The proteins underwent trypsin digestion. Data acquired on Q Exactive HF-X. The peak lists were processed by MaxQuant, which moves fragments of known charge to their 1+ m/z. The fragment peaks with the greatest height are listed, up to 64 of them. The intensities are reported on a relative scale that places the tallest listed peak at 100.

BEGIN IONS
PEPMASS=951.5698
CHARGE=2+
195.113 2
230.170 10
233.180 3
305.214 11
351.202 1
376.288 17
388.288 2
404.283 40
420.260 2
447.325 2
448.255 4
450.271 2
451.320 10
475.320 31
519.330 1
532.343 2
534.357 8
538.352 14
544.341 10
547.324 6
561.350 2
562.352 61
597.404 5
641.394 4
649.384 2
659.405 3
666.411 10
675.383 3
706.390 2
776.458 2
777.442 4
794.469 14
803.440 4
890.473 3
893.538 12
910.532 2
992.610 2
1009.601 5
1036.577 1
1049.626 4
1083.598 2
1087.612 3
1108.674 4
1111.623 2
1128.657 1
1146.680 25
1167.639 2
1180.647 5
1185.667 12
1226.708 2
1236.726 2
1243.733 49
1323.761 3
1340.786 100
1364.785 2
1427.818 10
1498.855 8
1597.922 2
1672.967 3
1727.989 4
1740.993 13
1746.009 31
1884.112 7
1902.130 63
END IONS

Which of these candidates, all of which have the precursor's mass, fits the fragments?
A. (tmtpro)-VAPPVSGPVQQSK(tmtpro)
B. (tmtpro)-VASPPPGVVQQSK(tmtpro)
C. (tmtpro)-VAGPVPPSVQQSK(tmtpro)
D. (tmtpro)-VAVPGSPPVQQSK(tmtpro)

Chosen: B ((tmtpro)-VASPPPGVVQQSK(tmtpro)). A count of matched b and y ions gives 13 for A, 21 for B, 14 for C and 13 for D.

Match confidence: 0.99
Assignments: 195.113 is internal-PP | 305.214 is cleaved tag | 351.202 is internal-PPGV | 376.288 is a1 | 404.283 is b1 | 447.325 is a2 | 448.255 is internal-PPPGV | 450.271 is internal-PPGVV | 451.320 is y1 | 475.320 is b2 | 534.357 is a3 | 538.352 is y2 | 544.341 is b3-H2O | 547.324 is internal-PPPGVV | 562.352 is b3 | 641.394 is b4-H2O | 649.384 is y3-NH3 | 659.405 is b4 | 666.411 is y3 | 776.458 is y4-H2O | 777.442 is y4-NH3 | 794.469 is y4 | 893.538 is y5 | 910.532 is b7 | 992.610 is y6 | 1009.601 is b8 | 1049.626 is y7 | 1108.674 is b9 | 1146.680 is y8 | 1226.708 is y9-NH3 | 1236.726 is b10 | 1243.733 is y9 | 1323.761 is y10-NH3 | 1340.786 is y10 | 1364.785 is b11 | 1427.818 is y11 | 1498.855 is y12 | 1902.130 is prec